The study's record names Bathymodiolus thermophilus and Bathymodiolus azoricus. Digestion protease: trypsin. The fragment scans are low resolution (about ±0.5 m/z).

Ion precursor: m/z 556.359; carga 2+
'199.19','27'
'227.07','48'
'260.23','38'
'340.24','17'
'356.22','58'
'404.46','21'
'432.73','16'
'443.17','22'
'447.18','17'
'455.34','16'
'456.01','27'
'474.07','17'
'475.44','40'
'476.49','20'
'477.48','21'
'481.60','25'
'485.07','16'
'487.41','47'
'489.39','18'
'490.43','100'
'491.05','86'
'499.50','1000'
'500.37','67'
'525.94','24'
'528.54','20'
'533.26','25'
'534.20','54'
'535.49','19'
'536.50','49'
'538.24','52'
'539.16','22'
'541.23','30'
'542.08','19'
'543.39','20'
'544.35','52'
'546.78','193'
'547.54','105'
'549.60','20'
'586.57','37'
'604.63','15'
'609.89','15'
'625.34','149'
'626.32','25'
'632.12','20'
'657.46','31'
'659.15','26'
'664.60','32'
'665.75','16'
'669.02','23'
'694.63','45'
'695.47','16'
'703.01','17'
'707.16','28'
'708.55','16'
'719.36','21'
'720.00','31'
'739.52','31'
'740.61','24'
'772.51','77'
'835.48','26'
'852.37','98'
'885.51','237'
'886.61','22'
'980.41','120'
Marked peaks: 499.50 [y9(2+)], 885.51 [y8], 625.34 [b6], 980.41 [b9], 852.37 [b8], 491.05 [b9(2+) or y9-H2O(2+)], 772.51 [y7], 356.22 [y3-NH3], 227.07 [b2], 487.41 [y4], 260.23 [y2], 739.52 [b7], 657.46 [y6], 199.19 [a2], 835.48 [b8-NH3], 626.32 [b6+i], 886.61 [y8+i]
Candidate sequences:
1. LLLDAVNLKI | almost certain, 99%
Modified residues: none
Backbone bonds with an ion: 8 of 9
Observed mass: 1110.703 Da